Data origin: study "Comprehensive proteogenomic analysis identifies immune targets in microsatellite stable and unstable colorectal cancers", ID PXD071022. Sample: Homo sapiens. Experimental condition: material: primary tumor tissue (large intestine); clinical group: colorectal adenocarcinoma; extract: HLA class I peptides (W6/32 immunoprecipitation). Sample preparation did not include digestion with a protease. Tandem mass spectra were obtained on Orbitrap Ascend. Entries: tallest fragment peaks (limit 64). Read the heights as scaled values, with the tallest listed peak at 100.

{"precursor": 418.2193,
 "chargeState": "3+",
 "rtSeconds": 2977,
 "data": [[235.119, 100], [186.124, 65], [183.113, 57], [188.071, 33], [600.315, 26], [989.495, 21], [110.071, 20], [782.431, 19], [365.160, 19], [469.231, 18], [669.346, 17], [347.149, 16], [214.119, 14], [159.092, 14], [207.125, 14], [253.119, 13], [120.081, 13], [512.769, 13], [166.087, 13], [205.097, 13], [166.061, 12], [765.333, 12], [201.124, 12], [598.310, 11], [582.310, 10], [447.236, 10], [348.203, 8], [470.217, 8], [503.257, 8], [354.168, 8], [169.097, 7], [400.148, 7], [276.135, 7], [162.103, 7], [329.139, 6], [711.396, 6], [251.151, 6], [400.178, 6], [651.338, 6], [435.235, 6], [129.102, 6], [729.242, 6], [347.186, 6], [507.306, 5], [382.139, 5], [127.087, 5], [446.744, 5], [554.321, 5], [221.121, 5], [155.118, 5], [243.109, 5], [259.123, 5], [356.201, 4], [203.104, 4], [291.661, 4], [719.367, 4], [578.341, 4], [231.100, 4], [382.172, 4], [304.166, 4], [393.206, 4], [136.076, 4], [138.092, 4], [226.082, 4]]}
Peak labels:
y1 +W: 205.097
y2 +A: 276.135
y4 +GH: 470.217
y5 +K: 598.310
y6 +L: 711.396
y6 2+: 356.201
y7 +A: 782.431
y8 3+ +Q: 304.166
y9 2+ +N: 512.769
y8-NH3 2+: 447.236
a2: 201.124
immonium H: 110.071
immonium W: 159.092
Candidate sequences:
1) EVNQALKGHAW (confidence 99%)
Chemical formula: C56H85N17O16
Calculated monoisotopic mass: 1251.6360 Da
Error: +0.0 ppm
Explained intensity: 18%
From protein: RUN and FYVE domain-containing protein 1 (RUFY1, Q96T51)
Location: 629-639
Neutral mass: 1251.636 Da